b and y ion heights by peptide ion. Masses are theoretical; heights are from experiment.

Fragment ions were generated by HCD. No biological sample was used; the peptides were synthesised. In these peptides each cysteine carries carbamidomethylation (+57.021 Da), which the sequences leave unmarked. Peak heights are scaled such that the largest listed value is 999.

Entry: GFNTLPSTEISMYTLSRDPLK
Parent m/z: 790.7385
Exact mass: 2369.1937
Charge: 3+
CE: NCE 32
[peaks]
147.1128	295 y_1,
205.0972	152 b_2,
319.1401	74 b_3,
357.2496	333 y_3,
420.1878	90 b_4,
715.4097	138 y_6,
919.4719	999 y_16(2+),
929.5414	158 y_8,
976.0139	88 y_17(2+),
1092.6047	135 y_9,
1223.6453	105 y_10,
1310.6772	263 y_11,
1423.7614	84 y_12

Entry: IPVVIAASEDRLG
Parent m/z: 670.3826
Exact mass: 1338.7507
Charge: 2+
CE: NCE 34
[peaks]
189.1234	9 y_2,
211.1441	578 b_2,
310.2125	427 b_3,
345.2245	266 y_3,
409.2809	532 b_4,
460.2514	173 y_4,
522.3650	59 b_5,
576.3246	15 b_11(2+),
589.2940	62 y_5,
593.4021	29 b_6,
613.8406	90 y_12(2+),
664.4392	8 b_7,
676.3260	258 y_6,
747.3632	538 y_7,
818.4003	999 y_8,
931.4843	958 y_9,
1030.5527	702 y_10,
1129.6212	335 y_11,
1226.6740	140 y_12

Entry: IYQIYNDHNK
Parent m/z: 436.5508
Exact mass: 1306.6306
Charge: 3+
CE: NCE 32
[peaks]
147.1128	231 y_1,
199.6110	17 y_3(2+),
257.1244	11 y_4(2+),
261.1557	507 y_2,
277.1547	228 b_2,
314.1459	60 y_5(2+),
395.6776	277 y_6(2+),
398.2146	684 y_3,
405.2133	258 b_3,
452.2196	64 y_7(2+),
513.2416	284 y_4,
516.2489	24 y_8(2+),
518.2973	12 b_4,
581.2698	22 b_9(2+),
597.7805	29 y_9(2+),
627.2845	565 y_5,
790.3478	999 y_6,
903.4319	563 y_7,
1031.4905	24 y_8